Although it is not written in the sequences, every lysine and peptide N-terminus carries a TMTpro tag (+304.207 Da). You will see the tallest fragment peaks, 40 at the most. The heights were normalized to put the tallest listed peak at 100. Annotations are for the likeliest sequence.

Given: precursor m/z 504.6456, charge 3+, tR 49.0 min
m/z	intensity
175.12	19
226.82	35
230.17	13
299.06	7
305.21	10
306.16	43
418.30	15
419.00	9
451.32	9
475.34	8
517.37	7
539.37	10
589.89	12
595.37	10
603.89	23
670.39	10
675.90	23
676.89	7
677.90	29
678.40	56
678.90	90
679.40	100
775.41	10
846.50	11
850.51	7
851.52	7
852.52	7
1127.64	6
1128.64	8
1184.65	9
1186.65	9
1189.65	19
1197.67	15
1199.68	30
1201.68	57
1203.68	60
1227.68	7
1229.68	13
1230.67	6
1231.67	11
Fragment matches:
175.12	y(1)
305.21	intact tag
306.16	y(2)
475.34	b(3)^2
539.37	b(5)^2
595.37	b(6)-NH3^2
603.89	b(6)^2
775.41	y(7)
ID: KVLAGEMR (confidence 90%)
Modified residues: only the fixed ones; Chemical formula: C54[13C]14H120N14[15N]4O17S; Precursor error: -0.1 ppm; Share of listed intensity explained: 16%; Measured neutral mass: 1510.915 Da

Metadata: Digestion of the proteins employed trypsin. Instrument = Orbitrap Fusion Lumos.